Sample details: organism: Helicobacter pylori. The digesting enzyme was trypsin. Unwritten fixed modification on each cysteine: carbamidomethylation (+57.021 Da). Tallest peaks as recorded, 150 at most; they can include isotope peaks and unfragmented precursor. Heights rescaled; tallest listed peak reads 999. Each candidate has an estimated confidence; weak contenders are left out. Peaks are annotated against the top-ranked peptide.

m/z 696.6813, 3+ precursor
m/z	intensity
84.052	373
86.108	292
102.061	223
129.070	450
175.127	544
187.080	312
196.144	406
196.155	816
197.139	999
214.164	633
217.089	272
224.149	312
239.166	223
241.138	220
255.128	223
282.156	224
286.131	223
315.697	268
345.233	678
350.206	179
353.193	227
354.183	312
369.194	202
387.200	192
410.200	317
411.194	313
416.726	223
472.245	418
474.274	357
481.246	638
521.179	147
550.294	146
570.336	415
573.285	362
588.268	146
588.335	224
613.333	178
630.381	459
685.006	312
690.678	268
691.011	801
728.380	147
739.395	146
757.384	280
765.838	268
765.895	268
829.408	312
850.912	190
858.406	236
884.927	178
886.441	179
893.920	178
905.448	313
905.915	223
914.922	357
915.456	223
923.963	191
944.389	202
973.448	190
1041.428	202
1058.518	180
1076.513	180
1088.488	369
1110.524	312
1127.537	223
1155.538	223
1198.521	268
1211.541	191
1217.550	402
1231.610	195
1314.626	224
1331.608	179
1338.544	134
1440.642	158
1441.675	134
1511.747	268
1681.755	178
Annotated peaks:
  345.233 y3
  474.274 y4
  630.381 y5
  315.697 y5++
  416.726 y7++
  481.246 y8++
  1076.513 y9
  923.963 y16++
  757.384 b7
  728.380 y6-NH3
  472.245 y8-H2O++
  1058.518 y9-H2O
  915.456 y16-NH3++
  353.193 b3-H2O
  411.194 b4-NH3
  1441.675 b13-NH3
  690.678 p-H2O+++
  691.011 p-NH3+++
Call: QIEGISEVRDESDREGIR (confidence 90%)
Mods: none | Chemical formula: C84H142N28O34 | Precursor error: -1.1 ppm | Share of listed intensity explained: 26% | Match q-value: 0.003 | Source protein: DNA gyrase subunit A (gyrA, P48370) | Location: 287-304 | Taxon: Helicobacter pylori | Observed mass: 2087.022 Da